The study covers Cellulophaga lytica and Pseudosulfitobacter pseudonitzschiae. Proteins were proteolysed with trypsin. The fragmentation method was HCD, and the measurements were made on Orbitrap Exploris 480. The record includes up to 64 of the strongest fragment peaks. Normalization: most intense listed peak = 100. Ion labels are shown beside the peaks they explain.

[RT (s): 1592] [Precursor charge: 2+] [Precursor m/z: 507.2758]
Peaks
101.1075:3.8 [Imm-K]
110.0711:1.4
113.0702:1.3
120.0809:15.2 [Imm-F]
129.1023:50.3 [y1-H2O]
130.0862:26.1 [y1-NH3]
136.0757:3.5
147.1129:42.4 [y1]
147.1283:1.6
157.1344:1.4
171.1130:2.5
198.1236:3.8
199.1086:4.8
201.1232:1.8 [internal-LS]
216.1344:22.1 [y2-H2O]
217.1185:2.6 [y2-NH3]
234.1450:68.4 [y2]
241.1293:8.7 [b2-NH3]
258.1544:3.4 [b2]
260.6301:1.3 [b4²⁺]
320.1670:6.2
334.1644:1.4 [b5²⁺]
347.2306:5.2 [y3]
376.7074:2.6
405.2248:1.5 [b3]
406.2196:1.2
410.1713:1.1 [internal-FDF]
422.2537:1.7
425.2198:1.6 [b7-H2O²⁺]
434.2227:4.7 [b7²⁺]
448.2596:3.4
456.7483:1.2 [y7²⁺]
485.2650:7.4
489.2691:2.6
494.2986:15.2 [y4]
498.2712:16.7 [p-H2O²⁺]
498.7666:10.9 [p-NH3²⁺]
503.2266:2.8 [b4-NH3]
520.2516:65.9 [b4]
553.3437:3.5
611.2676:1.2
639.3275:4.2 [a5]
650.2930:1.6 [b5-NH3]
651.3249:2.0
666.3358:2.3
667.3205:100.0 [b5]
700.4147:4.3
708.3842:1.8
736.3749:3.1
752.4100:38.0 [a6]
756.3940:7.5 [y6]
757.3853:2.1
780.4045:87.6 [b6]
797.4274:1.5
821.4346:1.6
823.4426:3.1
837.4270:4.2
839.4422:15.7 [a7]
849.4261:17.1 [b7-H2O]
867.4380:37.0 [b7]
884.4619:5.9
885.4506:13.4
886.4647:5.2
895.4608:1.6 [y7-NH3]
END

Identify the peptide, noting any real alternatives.
TRFDFLSK, 0.99

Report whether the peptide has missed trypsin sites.
1 in total, after R2.